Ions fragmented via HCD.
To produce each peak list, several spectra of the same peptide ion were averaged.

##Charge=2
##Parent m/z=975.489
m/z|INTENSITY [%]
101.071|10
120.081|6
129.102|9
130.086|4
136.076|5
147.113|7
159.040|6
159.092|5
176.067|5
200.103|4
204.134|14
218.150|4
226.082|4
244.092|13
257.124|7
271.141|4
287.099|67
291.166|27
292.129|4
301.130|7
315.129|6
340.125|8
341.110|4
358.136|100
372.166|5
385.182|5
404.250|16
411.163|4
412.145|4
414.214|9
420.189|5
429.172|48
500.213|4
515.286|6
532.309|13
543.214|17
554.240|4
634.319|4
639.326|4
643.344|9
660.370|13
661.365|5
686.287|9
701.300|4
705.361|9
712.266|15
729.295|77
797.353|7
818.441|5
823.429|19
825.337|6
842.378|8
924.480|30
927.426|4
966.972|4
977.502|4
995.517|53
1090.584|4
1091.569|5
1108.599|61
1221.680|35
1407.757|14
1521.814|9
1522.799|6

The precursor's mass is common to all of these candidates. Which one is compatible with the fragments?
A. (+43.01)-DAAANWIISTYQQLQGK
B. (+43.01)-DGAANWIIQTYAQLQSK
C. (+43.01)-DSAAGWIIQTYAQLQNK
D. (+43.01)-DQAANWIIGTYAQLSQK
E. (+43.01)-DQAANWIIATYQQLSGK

Answer: E
Count of matched b and y ions: 4 for A, 4 for B, 3 for C, 13 for D and 20 for E.

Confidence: 99%
Peak identities: Imm-Q at 101.071, y1-H2O at 129.102, y1-NH3 at 130.086, Imm-Y at 136.076, y1 at 147.113, b1 at 159.040, Imm-W at 159.092, QA internal at 200.103, y2 at 204.134, QQ internal at 257.124, QAA internal at 271.141, b2 at 287.099, y3 at 291.166, YQ internal at 292.129, NW internal at 301.130, b3-H2O at 340.125, b3-NH3 at 341.110, b3 at 358.136, ANW internal at 372.166, QAAN internal at 385.182, y4 at 404.250, b4-H2O at 411.163, b4-NH3 at 412.145, NWI internal at 414.214, YQQ internal at 420.189, b4 at 429.172, y5-NH3 at 515.286, y5 at 532.309, b5 at 543.214, y6-NH3 at 643.344, y6 at 660.370, y6 iso1 at 661.365, a6 at 701.300, b6-NH3 at 712.266, b6 at 729.295, y7 at 823.429, b7 at 842.378, y8 at 924.480, parent-NH3 2+ at 966.972, y9-H2O at 977.502, y9 at 995.517, y10-H2O at 1090.584, y10-NH3 at 1091.569, y10 at 1108.599, y11 at 1221.680, y12 at 1407.757, y13 at 1521.814, y13 iso1 at 1522.799